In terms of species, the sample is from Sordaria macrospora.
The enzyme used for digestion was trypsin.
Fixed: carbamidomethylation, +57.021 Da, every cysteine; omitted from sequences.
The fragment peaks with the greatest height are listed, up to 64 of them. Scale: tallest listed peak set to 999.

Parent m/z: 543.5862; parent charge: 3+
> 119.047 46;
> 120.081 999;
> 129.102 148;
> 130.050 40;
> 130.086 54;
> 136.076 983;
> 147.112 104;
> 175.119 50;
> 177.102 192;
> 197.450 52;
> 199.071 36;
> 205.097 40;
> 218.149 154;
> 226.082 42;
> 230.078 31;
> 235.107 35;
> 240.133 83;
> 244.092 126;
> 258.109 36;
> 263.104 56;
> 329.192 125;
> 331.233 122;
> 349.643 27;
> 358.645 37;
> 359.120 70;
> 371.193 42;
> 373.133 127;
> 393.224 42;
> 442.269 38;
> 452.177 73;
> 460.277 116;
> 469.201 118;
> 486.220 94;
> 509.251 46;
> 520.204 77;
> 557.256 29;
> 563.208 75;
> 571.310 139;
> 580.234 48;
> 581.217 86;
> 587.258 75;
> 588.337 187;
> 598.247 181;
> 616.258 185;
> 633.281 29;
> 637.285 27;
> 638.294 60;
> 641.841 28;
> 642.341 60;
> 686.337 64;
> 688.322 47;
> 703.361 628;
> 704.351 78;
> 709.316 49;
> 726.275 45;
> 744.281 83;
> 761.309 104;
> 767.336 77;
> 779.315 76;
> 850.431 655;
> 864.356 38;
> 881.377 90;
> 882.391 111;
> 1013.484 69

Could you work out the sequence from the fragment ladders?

The 3+ precursor ion, m/z 543.5862, has neutral mass 1627.737 Da.

y ladder (C-terminus first), start = water + proton (19.018):
y1 147.112: +128.094 = K
y2 218.149: +71.037 = A
y3 331.233: +113.084 = L/I
y4 460.277: +129.044 = E
y5 588.337: +128.060 = Q
y6 703.361: +115.024 = D
y7 850.431: +147.070 = F
y8 1013.484: +163.053 = Y
Final y -> MH+: 615.26 = an open gap

b series, reading in from the N-terminus, initial value a proton (1.007):
b? 616.258: +615.251 = an open gap
b? 779.315: +163.057 = Y

Putting the steps together: [615.251 Da]YFDQELAK. This is not a full sequence. L stands for leucine or isoleucine, which have the same mass.

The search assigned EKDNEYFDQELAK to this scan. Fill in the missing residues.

615.251 = EKDNE (calculated 615.250)
The whole peptide comes to 1627.737 Da, against 1627.737 measured.

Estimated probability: 99%
Peak assignments:
  147.112 y1
  218.149 y2
  331.233 y3
  460.277 y4
  588.337 y5
  703.361 y6
  850.431 y7
  1013.484 y8
  616.258 b5
  779.315 b6
  129.102 y1-H2O
  130.086 y1-NH3
  442.269 y4-H2O
  571.310 y5-NH3
  686.337 y6-NH3
  240.133 b2-H2O
  469.201 b4-H2O
  235.107 b4-H2O²⁺
  598.247 b5-H2O
  761.309 b6-H2O
  226.082 int. NE-H2O
  230.078 int. DN
  244.092 int. NE
  258.109 int. QE
  263.104 int. FD
  359.120 int. DNE
  371.193 int. QEL
  373.133 int. DQE
  486.220 int. DQEL
  520.204 int. FDQE
  120.081 imm(F)
  136.076 imm(Y)